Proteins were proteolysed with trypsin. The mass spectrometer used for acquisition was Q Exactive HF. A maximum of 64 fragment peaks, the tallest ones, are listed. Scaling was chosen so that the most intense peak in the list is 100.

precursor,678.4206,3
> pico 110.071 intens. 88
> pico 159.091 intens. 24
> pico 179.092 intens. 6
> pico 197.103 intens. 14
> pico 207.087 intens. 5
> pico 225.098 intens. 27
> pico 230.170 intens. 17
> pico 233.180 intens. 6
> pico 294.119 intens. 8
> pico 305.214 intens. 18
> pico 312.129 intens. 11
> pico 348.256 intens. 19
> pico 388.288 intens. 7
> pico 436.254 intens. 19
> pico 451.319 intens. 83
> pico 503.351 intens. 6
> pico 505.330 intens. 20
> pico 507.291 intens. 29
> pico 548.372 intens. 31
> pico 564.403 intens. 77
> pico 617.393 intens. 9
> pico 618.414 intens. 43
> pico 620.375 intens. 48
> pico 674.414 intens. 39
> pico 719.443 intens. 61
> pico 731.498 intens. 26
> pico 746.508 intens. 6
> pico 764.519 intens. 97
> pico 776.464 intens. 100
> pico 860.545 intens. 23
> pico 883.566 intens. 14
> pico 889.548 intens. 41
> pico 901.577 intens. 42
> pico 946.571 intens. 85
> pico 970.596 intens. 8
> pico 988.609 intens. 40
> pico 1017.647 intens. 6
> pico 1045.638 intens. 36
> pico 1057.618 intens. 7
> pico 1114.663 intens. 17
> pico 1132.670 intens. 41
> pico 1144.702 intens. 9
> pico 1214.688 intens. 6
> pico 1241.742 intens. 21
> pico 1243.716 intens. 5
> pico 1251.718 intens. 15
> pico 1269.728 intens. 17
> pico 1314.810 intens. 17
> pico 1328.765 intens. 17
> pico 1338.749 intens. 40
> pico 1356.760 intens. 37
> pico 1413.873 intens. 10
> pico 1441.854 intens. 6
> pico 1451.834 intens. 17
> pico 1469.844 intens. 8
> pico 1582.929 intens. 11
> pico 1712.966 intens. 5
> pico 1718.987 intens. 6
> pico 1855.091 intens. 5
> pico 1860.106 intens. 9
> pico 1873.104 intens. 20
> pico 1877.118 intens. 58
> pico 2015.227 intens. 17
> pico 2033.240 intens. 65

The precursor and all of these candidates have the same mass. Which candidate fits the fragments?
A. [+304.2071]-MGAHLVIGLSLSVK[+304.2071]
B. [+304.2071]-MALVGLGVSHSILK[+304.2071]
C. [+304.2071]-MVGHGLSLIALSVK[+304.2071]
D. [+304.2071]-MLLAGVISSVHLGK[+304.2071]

[+304.2071]-MALVGLGVSHSILK[+304.2071], listed as B.

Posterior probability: 99%
Annotation: immonium H at 110.071; int. SH-CO at 197.103; int. SH-H2O at 207.087; int. SH at 225.098; int. SHS-H2O at 294.119; cleaved tag at 305.214; int. SHS at 312.129; b1 at 436.254; y1 at 451.319; b2 at 507.291; y2 at 564.403; b3 at 620.375; b4 at 719.443; y4-H2O at 746.508; y4 at 764.519; b5 at 776.464; y5-H2O at 883.566; b6 at 889.548; y5 at 901.577; b7 at 946.571; y6-H2O at 970.596; y6 at 988.609; a8 at 1017.647; b8 at 1045.638; b9-H2O at 1114.663; b9 at 1132.670; y8 at 1144.702; a10 at 1241.742; b10-H2O at 1251.718; b10 at 1269.728; y10 at 1314.810; a11 at 1328.765; b11-H2O at 1338.749; b11 at 1356.760; y11 at 1413.873; a12 at 1441.854; b12-H2O at 1451.834; b12 at 1469.844; b13 at 1582.929; precursor at 2033.240